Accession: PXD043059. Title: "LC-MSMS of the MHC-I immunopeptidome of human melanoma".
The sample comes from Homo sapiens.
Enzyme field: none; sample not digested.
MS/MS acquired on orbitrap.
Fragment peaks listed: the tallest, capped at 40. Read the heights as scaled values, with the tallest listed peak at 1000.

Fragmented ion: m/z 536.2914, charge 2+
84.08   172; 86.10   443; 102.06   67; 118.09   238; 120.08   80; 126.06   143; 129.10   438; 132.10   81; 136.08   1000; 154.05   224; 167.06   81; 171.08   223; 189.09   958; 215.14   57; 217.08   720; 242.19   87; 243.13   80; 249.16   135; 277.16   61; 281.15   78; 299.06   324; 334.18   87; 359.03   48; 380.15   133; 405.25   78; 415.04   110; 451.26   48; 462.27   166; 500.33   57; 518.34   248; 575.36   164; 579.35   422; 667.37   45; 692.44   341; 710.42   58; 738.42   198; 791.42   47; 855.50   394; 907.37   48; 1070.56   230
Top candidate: SEYLKLGYV
ID confidence: confident, 99%
Lower-ranked matches: none close
Modifications: none
Calculated mass: 1070.5648 Da
Share of listed intensity explained: 69%
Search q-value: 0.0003
Protein: Eukaryotic translation initiation factor 3 subunit D (EIF3D, O15371)
Location: 444-452
Species: Homo sapiens
Peak annotations:
118.09 → y1
281.15 → y2
451.26 → y4
579.35 → y5
692.44 → y6
855.50 → y7
217.08 → b2
380.15 → b3
791.42 → b7
189.09 → a2
242.19 → internal LK
249.16 → internal YL-CO
277.16 → internal YL
334.18 → internal LGY
405.25 → internal YLK
462.27 → internal KLGY
518.34 → internal YLKL
84.08 → Imm-K-NH3
86.10 → Imm-L/I
102.06 → Imm-E
136.08 → Imm-Y